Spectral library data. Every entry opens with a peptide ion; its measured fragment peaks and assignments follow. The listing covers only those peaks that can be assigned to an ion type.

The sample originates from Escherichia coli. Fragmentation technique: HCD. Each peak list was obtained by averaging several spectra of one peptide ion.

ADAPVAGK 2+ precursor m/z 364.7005
129.102 ... 0.69 y1-H2O
130.086 ... 0.27 y1-NH3
141.102 ... 0.08 AP-CO internal
143.118 ... 0.52 VA-CO internal
147.113 ... 0.48 y1
159.076 ... 0.54 a2
169.097 ... 0.09 AP internal
169.133 ... 0.23 PV-CO internal
171.113 ... 0.16 VA internal
186.124 ... 0.07 y2-H2O
187.071 ... 0.95 b2
197.128 ... 0.22 PV internal
204.134 ... 0.33 y2
228.134 ... 0.09 VAG internal
230.113 ... 0.06 a3
236.150 ... 0.51 y5++
257.160 ... 0.04 y3-H2O
258.108 ... 0.10 b3
271.668 ... 0.07 y6++
275.171 ... 0.87 y3
284.124 ... 0.05 DAP internal
325.187 ... 0.08 PVAG internal
339.203 ... 0.11 APVA internal
374.240 ... 0.31 y4
383.192 ... 0.04 DAPV internal
471.292 ... 1.00 y5
542.330 ... 0.63 y6
639.344 ... 0.07 y7-H2O
657.356 ... 0.31 y7
Confidence: 0.99